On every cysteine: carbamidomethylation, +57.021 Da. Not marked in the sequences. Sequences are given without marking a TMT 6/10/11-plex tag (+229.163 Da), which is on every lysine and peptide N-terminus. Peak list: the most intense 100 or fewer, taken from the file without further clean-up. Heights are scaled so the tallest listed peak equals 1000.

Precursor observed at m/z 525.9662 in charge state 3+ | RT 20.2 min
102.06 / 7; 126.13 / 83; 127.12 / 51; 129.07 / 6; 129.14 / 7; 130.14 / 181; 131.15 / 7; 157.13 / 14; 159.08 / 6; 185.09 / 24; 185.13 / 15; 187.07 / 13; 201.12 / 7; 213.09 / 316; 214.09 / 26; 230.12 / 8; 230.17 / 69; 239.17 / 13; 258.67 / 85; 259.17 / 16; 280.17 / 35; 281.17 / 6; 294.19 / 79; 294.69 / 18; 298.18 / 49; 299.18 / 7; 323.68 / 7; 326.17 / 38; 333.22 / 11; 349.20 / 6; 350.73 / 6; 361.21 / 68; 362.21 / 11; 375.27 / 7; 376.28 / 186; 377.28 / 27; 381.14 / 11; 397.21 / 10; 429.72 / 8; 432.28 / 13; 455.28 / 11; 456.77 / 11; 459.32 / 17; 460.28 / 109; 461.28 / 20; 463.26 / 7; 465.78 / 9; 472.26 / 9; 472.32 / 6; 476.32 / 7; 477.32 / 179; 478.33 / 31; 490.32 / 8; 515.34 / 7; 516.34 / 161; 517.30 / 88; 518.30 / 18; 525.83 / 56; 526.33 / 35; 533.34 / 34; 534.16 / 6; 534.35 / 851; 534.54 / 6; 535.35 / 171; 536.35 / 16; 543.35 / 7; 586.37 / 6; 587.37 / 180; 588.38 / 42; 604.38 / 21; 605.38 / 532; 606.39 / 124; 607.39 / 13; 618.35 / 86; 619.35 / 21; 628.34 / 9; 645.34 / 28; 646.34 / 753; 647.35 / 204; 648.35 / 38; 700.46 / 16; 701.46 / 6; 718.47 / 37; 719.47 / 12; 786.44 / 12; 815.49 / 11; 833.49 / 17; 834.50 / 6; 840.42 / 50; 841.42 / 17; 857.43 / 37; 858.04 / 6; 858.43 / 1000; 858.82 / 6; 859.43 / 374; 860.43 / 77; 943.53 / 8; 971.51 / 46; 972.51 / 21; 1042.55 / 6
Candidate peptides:
* MVGEPDIAGTK: high
Modifications: only the fixed ones; Chemical formula: C63[13C]8H120N14[15N]2O21S; Share of listed intensity explained: 94%; Cleavages seen: 10 of 10; From protein: Vegetative cell wall protein gp1 (GP1, Q9FPQ6); Location: 411-421; Precursor neutral mass: 1574.877 Da; Residues the ladder does not order: none
Peak labels:
102.06 → imm(E)
126.13 → reporter ion
127.12 → reporter ion
129.07 → int. AG
129.14 → reporter ion
130.14 → reporter ion
131.15 → reporter ion
157.13 → int. IA-CO
159.08 → int. GT
185.09 → int. PD-CO
185.13 → int. IA
187.07 → int. GE
213.09 → int. PD
214.09 → int. PD isotope
230.12 → int. AGT
230.17 → cleaved tag
239.17 → y2^2+
258.67 → y3-H2O^2+
259.17 → y3-H2O^2+ isotope
294.19 → y4-H2O^2+
294.69 → y4-H2O^2+ isotope
326.17 → int. PDI
333.22 → a1
350.73 → y5-H2O^2+
361.21 → b1
362.21 → b1 isotope
376.28 → y1
377.28 → y1 isotope
397.21 → int. PDIA
432.28 → a2
456.77 → y7-H2O^2+
459.32 → y2-H2O
460.28 → b2
461.28 → b2 isotope
465.78 → y7^2+
477.32 → y2
478.33 → y2 isotope
516.34 → y3-H2O
517.30 → b3
518.30 → b3 isotope
534.35 → y3
535.35 → y3 isotope
536.35 → y3 2nd isotope
587.37 → y4-H2O
588.38 → y4-H2O isotope
605.38 → y4
606.39 → y4 isotope
607.39 → y4 2nd isotope
618.35 → a4
619.35 → a4 isotope
628.34 → b4-H2O
646.34 → b4
647.35 → b4 isotope
648.35 → b4 2nd isotope
700.46 → y5-H2O
701.46 → y5-H2O isotope
718.47 → y5
719.47 → y5 isotope
815.49 → y6-H2O
833.49 → y6
834.50 → y6 isotope
840.42 → b6-H2O
841.42 → b6-H2O isotope
858.43 → b6
859.43 → b6 isotope
860.43 → b6 2nd isotope
971.51 → b7
972.51 → b7 isotope
1042.55 → b8

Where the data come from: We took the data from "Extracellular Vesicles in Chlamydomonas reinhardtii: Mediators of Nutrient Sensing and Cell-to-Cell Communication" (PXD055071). Species sampled: Chlamydomonas reinhardtii. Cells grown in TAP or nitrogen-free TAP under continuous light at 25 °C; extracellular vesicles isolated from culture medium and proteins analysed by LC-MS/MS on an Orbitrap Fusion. The proteins underwent trypsin digestion. Instrument and fragmentation method: Orbitrap Fusion, HCD.